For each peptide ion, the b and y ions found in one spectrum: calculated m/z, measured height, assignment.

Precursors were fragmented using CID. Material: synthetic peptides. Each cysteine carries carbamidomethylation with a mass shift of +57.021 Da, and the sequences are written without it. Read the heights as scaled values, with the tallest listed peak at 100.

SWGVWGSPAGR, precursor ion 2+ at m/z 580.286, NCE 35
<pre>
mass=730.36;height=100 [y7]
mass=544.28;height=51 [y6]
mass=430.21;height=35 [b4]
mass=886.45;height=33 [y9]
mass=274.12;height=20 [b2]
mass=616.29;height=19 [b5]
mass=400.23;height=18 [y4]
mass=331.14;height=18 [b3]
mass=487.26;height=12 [y5]
mass=829.43;height=6 [y8]
mass=760.34;height=6 [b7]
mass=673.31;height=5 [b6]
mass=536.77;height=2 [y10 2+]
mass=365.69;height=2 [y7 2+]
mass=443.73;height=1 [y9 2+]
mass=928.43;height=1 [b9]
mass=232.14;height=1 [y2]
mass=415.22;height=1 [y8 2+]
mass=985.45;height=1 [b10]
mass=303.18;height=1 [y3]
mass=244.13;height=1 [y5 2+]
mass=175.12;height=1 [y1]
mass=857.39;height=1 [b8]
mass=1072.53;height=1 [y10]
</pre>

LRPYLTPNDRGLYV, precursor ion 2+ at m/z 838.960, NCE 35
<pre>
mass=1407.73;height=100 [y12]
mass=1070.56;height=98 [b9]
mass=607.36;height=97 [y5]
mass=780.42;height=48 [b13 2+]
mass=933.48;height=33 [y8]
mass=722.38;height=32 [y6]
mass=1034.53;height=24 [y9]
mass=613.84;height=23 [b10 2+]
mass=704.37;height=16 [y12 2+]
mass=744.44;height=16 [b6]
mass=270.19;height=15 [b2]
mass=1147.61;height=14 [y10]
mass=782.42;height=14 [y13 2+]
mass=643.39;height=10 [b5]
mass=642.35;height=7 [b11 2+]
mass=698.89;height=6 [b12 2+]
mass=955.54;height=6 [b8]
mass=1310.67;height=5 [y11]
mass=530.31;height=5 [b4]
mass=655.84;height=3 [y11 2+]
mass=281.15;height=3 [y2]
mass=451.26;height=2 [y4]
mass=467.24;height=1 [y8 2+]
mass=574.31;height=1 [y10 2+]
mass=421.25;height=1 [b7 2+]
mass=394.23;height=1 [y3]
</pre>

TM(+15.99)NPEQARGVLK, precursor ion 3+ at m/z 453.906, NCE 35
<pre>
mass=556.31;height=100 [y10 2+]
mass=499.29;height=26 [y9 2+]
mass=629.83;height=10 [y11 2+]
mass=249.09;height=9 [b2]
mass=363.13;height=3 [b3]
mass=607.30;height=2 [b11 2+]
mass=386.25;height=2 [y7 2+]
mass=550.76;height=2 [b10 2+]
mass=260.20;height=1 [y2]
mass=589.23;height=1 [b5]
mass=147.11;height=1 [y1]
mass=643.42;height=1 [y6]
mass=322.22;height=1 [y6 2+]
mass=572.39;height=1 [y5]
mass=501.23;height=1 [b9 2+]
mass=771.48;height=1 [y7]
mass=472.72;height=1 [b8 2+]
mass=359.27;height=1 [y3]
mass=286.70;height=1 [y5 2+]
mass=717.29;height=1 [b6]
mass=460.19;height=1 [b4]
mass=900.53;height=1 [y8]
mass=1001.45;height=1 [b9]
mass=788.32;height=1 [b7]
mass=1100.52;height=1 [b10]
mass=180.14;height=1 [y3 2+]
mass=944.43;height=1 [b8]
mass=997.58;height=1 [y9]
</pre>

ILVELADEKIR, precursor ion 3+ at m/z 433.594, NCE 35
<pre>
mass=536.80;height=100 [y9 2+]
mass=593.35;height=13 [y10 2+]
mass=227.18;height=9 [b2]
mass=487.27;height=8 [y8 2+]
mass=422.75;height=3 [y7 2+]
mass=273.17;height=1 [y4 2+]
mass=416.30;height=1 [y3]
mass=326.24;height=1 [b3]
mass=639.41;height=1 [b6]
mass=366.21;height=1 [y6 2+]
mass=330.69;height=1 [y5 2+]
mass=754.43;height=1 [b7]
mass=288.20;height=1 [y2]
mass=175.12;height=1 [y1]
mass=455.29;height=1 [b4]
mass=545.34;height=1 [y4]
mass=844.49;height=1 [y7]
mass=731.40;height=1 [y6]
mass=660.37;height=1 [y5]
mass=568.37;height=1 [b5]
mass=208.65;height=1 [y3 2+]
mass=883.48;height=1 [b8]
mass=973.53;height=1 [y8]
mass=506.29;height=1 [b9 2+]
mass=1011.57;height=1 [b9]
</pre>

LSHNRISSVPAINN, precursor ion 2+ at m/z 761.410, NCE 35
<pre>
mass=994.54;height=100 [b9]
mass=528.28;height=60 [y5]
mass=695.38;height=19 [b13 2+]
mass=638.36;height=14 [b12 2+]
mass=581.82;height=7 [b11 2+]
mass=1275.72;height=7 [b12]
mass=721.41;height=6 [b6]
mass=661.35;height=4 [y12 2+]
mass=1162.63;height=4 [b11]
mass=627.35;height=4 [y6]
mass=808.44;height=3 [b7]
mass=360.19;height=2 [y3]
mass=801.41;height=2 [y8]
mass=247.10;height=2 [y2]
mass=608.33;height=2 [b5]
mass=895.47;height=2 [b8]
mass=714.38;height=1 [y7]
mass=704.87;height=1 [y13 2+]
mass=546.30;height=1 [b10 2+]
mass=1184.64;height=1 [y11]
mass=1091.60;height=1 [b10]
mass=914.49;height=1 [y9]
mass=1070.60;height=1 [y10]
mass=497.78;height=1 [b9 2+]
mass=431.22;height=1 [y4]
mass=338.18;height=1 [b3]
mass=452.23;height=1 [b4]
mass=1389.76;height=1 [b13]
mass=448.24;height=1 [b8 2+]
mass=1321.70;height=1 [y12]
</pre>

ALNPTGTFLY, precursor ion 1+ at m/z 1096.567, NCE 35
<pre>
mass=915.49;height=100 [b9]
mass=798.40;height=91 [y7]
mass=802.41;height=59 [b8]
mass=912.45;height=34 [y8]
mass=655.34;height=16 [b7]
mass=600.30;height=4 [y5]
mass=554.29;height=3 [b6]
mass=497.27;height=2 [b5]
mass=701.35;height=2 [y6]
mass=442.23;height=1 [y3]
mass=1025.53;height=1 [y9]
mass=543.28;height=1 [y4]
mass=396.22;height=1 [b4]
</pre>

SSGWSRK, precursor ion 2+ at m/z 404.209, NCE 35
<pre>
mass=317.18;height=100 [y5 2+]
mass=633.35;height=53 [y5]
mass=390.25;height=50 [y3]
mass=360.69;height=47 [y6 2+]
mass=576.33;height=18 [y4]
mass=175.07;height=16 [b2]
mass=147.11;height=12 [y1]
mass=661.31;height=12 [b6]
mass=505.20;height=5 [b5]
mass=418.17;height=4 [b4]
mass=303.21;height=4 [y2]
mass=288.67;height=3 [y4 2+]
mass=331.16;height=2 [b6 2+]
mass=720.38;height=2 [y6]
mass=232.09;height=1 [b3]
</pre>

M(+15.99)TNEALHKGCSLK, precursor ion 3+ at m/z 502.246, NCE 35
<pre>
mass=628.82;height=100 [y11 2+]
mass=679.35;height=36 [y12 2+]
mass=679.81;height=36 [b12 2+]
mass=471.76;height=34 [y8 2+]
mass=564.28;height=22 [y5]
mass=692.38;height=11 [y6]
mass=347.23;height=8 [y3]
mass=249.09;height=7 [b2]
mass=676.30;height=5 [b6]
mass=829.43;height=3 [y7]
mass=563.21;height=3 [b5]
mass=492.18;height=3 [b4]
mass=407.18;height=3 [b7 2+]
mass=813.36;height=1 [b7]
mass=579.76;height=1 [b10 2+]
mass=363.13;height=1 [b3]
mass=623.27;height=1 [b11 2+]
mass=147.11;height=1 [y1]
mass=260.20;height=1 [y2]
mass=942.52;height=1 [y8]
mass=282.64;height=1 [y5 2+]
mass=1013.56;height=1 [y9]
mass=254.13;height=1 [y4 2+]
mass=998.47;height=1 [b9]
mass=1142.60;height=1 [y10]
mass=174.12;height=1 [y3 2+]
mass=1158.50;height=1 [b10]
</pre>

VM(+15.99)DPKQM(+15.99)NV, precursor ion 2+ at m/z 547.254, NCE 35
<pre>
mass=732.37;height=100 [y6]
mass=847.40;height=82 [y7]
mass=362.14;height=68 [b3]
mass=488.71;height=54 [b8 2+]
mass=497.72;height=52 [y8 2+]
mass=247.11;height=33 [b2]
mass=862.38;height=22 [b7]
mass=715.34;height=19 [b6]
mass=507.22;height=10 [y4]
mass=232.13;height=8 [y2]
mass=431.69;height=7 [b7 2+]
mass=379.16;height=7 [y3]
mass=587.29;height=4 [b5]
mass=635.32;height=4 [y5]
mass=424.20;height=3 [y7 2+]
mass=459.19;height=2 [b4]
mass=994.43;height=2 [y8]
mass=976.42;height=1 [b8]
mass=366.69;height=1 [y6 2+]
mass=358.18;height=1 [b6 2+]
mass=294.15;height=1 [b5 2+]
mass=318.16;height=1 [y5 2+]
</pre>

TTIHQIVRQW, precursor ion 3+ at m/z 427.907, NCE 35
<pre>
mass=540.31;height=100 [y8 2+]
mass=590.83;height=13 [y9 2+]
mass=203.10;height=12 [b2]
mass=489.26;height=12 [y3]
mass=588.33;height=11 [y4]
mass=539.31;height=9 [b9 2+]
mass=205.10;height=7 [y1]
mass=483.77;height=7 [y7 2+]
mass=347.70;height=4 [b6 2+]
mass=397.23;height=4 [b7 2+]
mass=475.28;height=4 [b8 2+]
mass=316.19;height=2 [b3]
mass=829.47;height=2 [y6]
mass=453.25;height=2 [b4]
mass=701.41;height=2 [y5]
mass=227.13;height=2 [b4 2+]
mass=694.39;height=1 [b6]
mass=351.21;height=1 [y5 2+]
mass=581.30;height=1 [b5]
mass=291.16;height=1 [b5 2+]
mass=294.67;height=1 [y4 2+]
mass=245.13;height=1 [y3 2+]
mass=793.46;height=1 [b7]
mass=949.56;height=1 [b8]
</pre>

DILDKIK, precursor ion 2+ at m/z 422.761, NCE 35
<pre>
mass=616.40;height=100 [y5]
mass=503.32;height=30 [y4]
mass=229.12;height=30 [b2]
mass=365.25;height=25 [y6 2+]
mass=388.29;height=14 [y3]
mass=698.41;height=7 [b6]
mass=308.71;height=6 [y5 2+]
mass=457.23;height=6 [b4]
mass=342.20;height=4 [b3]
mass=260.20;height=3 [y2]
mass=147.11;height=3 [y1]
mass=585.32;height=2 [b5]
mass=729.49;height=1 [y6]
mass=252.16;height=1 [y4 2+]
mass=293.17;height=1 [b5 2+]
</pre>

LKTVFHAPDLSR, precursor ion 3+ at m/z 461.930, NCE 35
<pre>
mass=571.80;height=100 [y10 2+]
mass=587.31;height=25 [y5]
mass=399.24;height=20 [b7 2+]
mass=294.16;height=13 [y5 2+]
mass=242.19;height=8 [b2]
mass=363.72;height=8 [b6 2+]
mass=471.74;height=6 [y8 2+]
mass=658.35;height=6 [y6]
mass=521.28;height=5 [y9 2+]
mass=329.68;height=5 [y6 2+]
mass=635.85;height=5 [y11 2+]
mass=375.24;height=4 [y3]
mass=398.21;height=3 [y7 2+]
mass=797.47;height=3 [b7]
mass=726.43;height=2 [b6]
mass=505.28;height=2 [b9 2+]
mass=490.26;height=2 [y4]
mass=589.37;height=2 [b5]
mass=343.23;height=1 [b3]
mass=447.76;height=1 [b8 2+]
mass=795.41;height=1 [y7]
mass=442.30;height=1 [b4]
mass=175.12;height=1 [y1]
mass=295.19;height=1 [b5 2+]
mass=262.15;height=1 [y2]
mass=942.48;height=1 [y8]
mass=561.82;height=1 [b10 2+]
mass=605.33;height=1 [b11 2+]
mass=221.65;height=1 [b4 2+]
mass=172.12;height=1 [b3 2+]
</pre>

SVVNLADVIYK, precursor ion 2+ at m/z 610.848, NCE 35
<pre>
mass=708.39;height=100 [y6]
mass=517.80;height=79 [y9 2+]
mass=1034.59;height=59 [y9]
mass=935.52;height=56 [y8]
mass=513.30;height=35 [b5]
mass=637.36;height=28 [y5]
mass=821.48;height=25 [y7]
mass=310.18;height=19 [y2]
mass=423.26;height=16 [y3]
mass=911.52;height=13 [b9]
mass=286.18;height=10 [b3]
mass=187.11;height=9 [b2]
mass=584.34;height=9 [b6]
mass=1074.58;height=8 [b10]
mass=567.33;height=8 [y10 2+]
mass=522.33;height=8 [y4]
mass=798.44;height=7 [b8]
mass=468.26;height=6 [y8 2+]
mass=400.22;height=6 [b4]
mass=699.37;height=4 [b7]
mass=411.24;height=1 [y7 2+]
mass=319.18;height=1 [y5 2+]
</pre>